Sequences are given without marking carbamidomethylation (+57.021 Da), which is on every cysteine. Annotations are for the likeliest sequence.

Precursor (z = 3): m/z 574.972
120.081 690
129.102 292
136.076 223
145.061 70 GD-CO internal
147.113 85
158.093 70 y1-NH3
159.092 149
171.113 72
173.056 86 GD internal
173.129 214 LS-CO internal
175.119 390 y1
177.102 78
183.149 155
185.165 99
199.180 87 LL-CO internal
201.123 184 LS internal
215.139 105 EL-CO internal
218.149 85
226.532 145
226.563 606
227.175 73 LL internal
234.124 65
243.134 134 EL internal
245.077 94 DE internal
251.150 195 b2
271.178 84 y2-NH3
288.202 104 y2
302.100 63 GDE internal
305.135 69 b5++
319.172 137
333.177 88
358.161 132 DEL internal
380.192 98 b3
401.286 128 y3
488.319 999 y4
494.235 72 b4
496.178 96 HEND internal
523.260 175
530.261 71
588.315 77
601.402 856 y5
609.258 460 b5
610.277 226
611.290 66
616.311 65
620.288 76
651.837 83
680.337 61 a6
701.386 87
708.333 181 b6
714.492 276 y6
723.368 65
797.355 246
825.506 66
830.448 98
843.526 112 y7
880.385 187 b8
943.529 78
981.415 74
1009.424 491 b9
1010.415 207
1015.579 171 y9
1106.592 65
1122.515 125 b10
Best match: LHENDVGDELLSLLR (confidence 99%)
Elemental formula: C74H123N21O26
Matched intensity: 57%
Bonds covered: 12 of 14
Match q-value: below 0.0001
Taxon: Fervidobacterium pennivorans

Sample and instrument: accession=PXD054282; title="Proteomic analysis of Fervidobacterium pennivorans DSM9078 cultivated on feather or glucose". The biological material was derived from Fervidobacterium pennivorans DSM 9078. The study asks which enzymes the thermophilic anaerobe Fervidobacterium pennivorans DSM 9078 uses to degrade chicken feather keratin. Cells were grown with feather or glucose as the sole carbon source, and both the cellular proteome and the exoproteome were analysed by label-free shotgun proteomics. Experimental condition: strain: DSM 9078; genome: CP003260. Digestion: trypsin. Acquired on Orbitrap Exploris 480.